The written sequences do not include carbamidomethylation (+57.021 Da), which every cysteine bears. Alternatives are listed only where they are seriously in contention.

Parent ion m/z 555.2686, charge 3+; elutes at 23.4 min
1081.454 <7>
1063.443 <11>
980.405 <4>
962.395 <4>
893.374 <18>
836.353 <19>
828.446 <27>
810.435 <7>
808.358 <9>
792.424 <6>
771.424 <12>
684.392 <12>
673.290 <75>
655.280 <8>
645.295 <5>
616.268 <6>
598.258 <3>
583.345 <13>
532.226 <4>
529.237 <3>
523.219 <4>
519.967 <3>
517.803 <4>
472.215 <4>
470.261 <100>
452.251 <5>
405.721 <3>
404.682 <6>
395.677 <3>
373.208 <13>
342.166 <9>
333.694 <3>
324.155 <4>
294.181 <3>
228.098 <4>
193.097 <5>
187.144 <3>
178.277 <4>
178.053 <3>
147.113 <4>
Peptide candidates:
#1 ERADGSGYGSTLPPEK (prob. 99%)
Calculated monoisotopic mass: 1662.7849 Da | Intensity explained: 88% | Backbone bonds with an ion: 11 of 15 | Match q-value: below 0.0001 | From protein: Afadin (AFDN, P55196) | Order not shown by the fragments: E1-D4, P14-E15
Peak labels: [(147.113, "y1"), (228.098, "b4-NH3++"), (324.155, "int(PPE)"), (333.694, "y6-H2O++"), (373.208, "y3"), (405.721, "y8-H2O++"), (452.251, "y4-H2O"), (470.261, "y4"), (472.215, "b4"), (529.237, "b5"), (532.226, "b11-H2O++"), (583.345, "y5"), (598.258, "b6-H2O"), (616.268, "b6"), (645.295, "a7"), (655.280, "b7-H2O"), (673.290, "b7"), (684.392, "y6"), (771.424, "y7"), (808.358, "a8"), (810.435, "y8-H2O"), (828.446, "y8"), (836.353, "b8"), (893.374, "b9"), (962.395, "b10-H2O"), (980.405, "b10"), (1063.443, "b11-H2O"), (1081.454, "b11")]

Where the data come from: Species listed for the study: Homo sapiens and Mus musculus. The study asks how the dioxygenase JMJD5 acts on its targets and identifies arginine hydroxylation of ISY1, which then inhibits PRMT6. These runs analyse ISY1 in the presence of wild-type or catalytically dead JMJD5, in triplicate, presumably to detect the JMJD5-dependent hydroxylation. Sample conditions: genotype: JMJD5 catalytically dead mutant. The proteins were cleaved with trypsin. MS instrument: Orbitrap Fusion Lumos | fragmentation: HCD.